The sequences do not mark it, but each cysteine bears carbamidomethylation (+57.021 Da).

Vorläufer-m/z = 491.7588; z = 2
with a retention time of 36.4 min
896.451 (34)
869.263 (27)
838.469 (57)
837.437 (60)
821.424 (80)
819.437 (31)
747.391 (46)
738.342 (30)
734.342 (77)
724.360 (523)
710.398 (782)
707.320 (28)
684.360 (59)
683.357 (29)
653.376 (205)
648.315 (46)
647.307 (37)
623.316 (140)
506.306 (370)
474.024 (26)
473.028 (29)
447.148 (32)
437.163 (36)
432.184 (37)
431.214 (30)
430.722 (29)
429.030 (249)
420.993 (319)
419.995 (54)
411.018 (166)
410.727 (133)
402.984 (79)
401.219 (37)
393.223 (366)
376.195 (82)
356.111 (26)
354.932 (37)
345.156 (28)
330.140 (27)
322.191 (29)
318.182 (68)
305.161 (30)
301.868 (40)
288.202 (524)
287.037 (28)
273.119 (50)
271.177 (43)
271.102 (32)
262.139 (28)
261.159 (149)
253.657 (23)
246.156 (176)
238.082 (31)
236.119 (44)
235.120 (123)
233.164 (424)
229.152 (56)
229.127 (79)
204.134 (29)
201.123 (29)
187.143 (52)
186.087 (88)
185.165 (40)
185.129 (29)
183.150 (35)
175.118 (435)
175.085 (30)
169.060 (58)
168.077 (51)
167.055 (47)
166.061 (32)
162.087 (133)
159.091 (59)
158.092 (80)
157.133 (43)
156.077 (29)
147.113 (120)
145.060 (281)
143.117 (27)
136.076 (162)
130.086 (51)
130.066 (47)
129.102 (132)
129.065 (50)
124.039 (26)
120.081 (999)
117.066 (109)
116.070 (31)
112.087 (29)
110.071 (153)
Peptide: SGQGFLFAR - high
Formula: C45H67N13O12
Share of listed intensity explained: 49%
Order not fixed by the main ion series: S1-G2
Identified fragments:
| m/z | ion |
|---|---|
| 120.081 | imm. F |
| 710.398 | y6 |
| 175.118 | y1 |
| 233.164 | int. FL-CO |
| 506.306 | y4 |
| 393.223 | y3 |
| 145.060 | b2 |
| 653.376 | y5 |
| 246.156 | y2 |
| 261.159 | int. FL |
| 117.066 | a2 |
| 186.087 | int. GQ |
| 376.195 | y3-NH3 |
| 821.424 | y7-NH3 |
| 158.092 | y1-NH3 |
| 229.127 | y2-NH3 |
| 318.182 | int. GFL |
| 273.119 | b3 |
| 112.087 | imm. R-NH3 |
| 330.140 | b4 |
| 253.657 | y4^2 |

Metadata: Peptides were produced with trypsin as the protease. Peptides were fragmented with HCD and the spectra were recorded on Q Exactive.